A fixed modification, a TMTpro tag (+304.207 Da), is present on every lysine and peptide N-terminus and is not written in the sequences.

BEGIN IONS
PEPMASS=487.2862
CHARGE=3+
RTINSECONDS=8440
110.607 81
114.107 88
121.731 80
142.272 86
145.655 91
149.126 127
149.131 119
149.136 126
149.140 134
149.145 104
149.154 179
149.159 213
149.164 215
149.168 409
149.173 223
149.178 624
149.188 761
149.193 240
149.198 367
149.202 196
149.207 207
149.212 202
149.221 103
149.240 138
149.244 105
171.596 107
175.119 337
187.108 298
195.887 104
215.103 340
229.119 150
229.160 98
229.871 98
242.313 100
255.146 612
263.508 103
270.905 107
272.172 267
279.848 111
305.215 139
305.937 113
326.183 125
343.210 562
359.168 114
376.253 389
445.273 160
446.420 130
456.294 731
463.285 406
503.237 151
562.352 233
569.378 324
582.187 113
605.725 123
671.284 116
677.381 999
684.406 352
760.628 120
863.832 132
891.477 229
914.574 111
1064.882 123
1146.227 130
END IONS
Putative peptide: ASVDVDLLAPR
Assignment confidence: confident, 99%
Mods: only the fixed ones | Chemical formula: C58[13C]7H111N15[15N]2O20 | Intensity explained: 47% | Organism: Mus musculus | Measured neutral mass: 1458.837 Da | Residues whose order the peaks leave open: none
Ion assignments: {"175.119": "y(1) +R", "272.172": "y(2) +P", "343.210": "y(3) +A", "456.294": "y(4) +L", "569.378": "y(5) +L", "684.406": "y(6) +D", "376.253": "b(1) +A", "463.285": "b(2) +S", "562.352": "b(3) +V", "677.381": "b(4) +D", "891.477": "b(6) +VD", "255.146": "y(2)-NH3", "326.183": "y(3)-NH3", "445.273": "b(2)-H2O", "187.108": "int SV", "215.103": "int VD", "229.119": "int DL", "305.215": "tag ion"}

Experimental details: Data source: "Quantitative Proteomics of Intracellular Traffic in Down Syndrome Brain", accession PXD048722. Organism: Mus musculus. Sample details: strain: Ts65Dn x B6C3F1 offspring; material: cerebral cortex synaptic fraction; extract: Triton-insoluble synaptic fraction. Protein cleavage by trypsin. Instrument = Orbitrap Fusion.